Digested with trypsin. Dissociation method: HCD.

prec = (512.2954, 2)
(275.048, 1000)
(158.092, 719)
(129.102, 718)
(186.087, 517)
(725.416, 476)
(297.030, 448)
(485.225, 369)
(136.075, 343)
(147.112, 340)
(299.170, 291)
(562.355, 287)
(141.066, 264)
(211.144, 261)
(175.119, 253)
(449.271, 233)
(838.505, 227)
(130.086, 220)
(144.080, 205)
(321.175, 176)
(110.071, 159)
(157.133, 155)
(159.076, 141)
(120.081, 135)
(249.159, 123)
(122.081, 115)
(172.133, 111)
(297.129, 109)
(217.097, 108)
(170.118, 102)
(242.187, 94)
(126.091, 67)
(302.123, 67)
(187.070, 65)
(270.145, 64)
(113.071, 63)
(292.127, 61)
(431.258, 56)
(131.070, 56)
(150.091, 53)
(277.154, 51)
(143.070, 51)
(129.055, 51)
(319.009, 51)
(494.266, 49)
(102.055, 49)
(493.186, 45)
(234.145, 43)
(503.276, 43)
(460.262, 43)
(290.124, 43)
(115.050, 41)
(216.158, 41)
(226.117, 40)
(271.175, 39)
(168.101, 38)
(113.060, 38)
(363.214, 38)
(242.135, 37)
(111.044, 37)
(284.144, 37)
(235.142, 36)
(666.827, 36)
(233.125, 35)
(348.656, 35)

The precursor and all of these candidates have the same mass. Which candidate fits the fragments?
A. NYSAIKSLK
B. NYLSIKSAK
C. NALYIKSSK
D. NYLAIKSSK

It's C: NALYIKSSK.

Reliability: confident, 99%
Peak annotations: y1 147.11, y2 234.15, y3 321.18, y4 449.27, y5 562.36, y6 725.42, y6++ 363.21, y7 838.51, b2 186.09, b3 299.17, y1-H2O 129.10, y1-NH3 130.09, y4-H2O 431.26, a2 158.09, a3 271.18, imm Y 136.08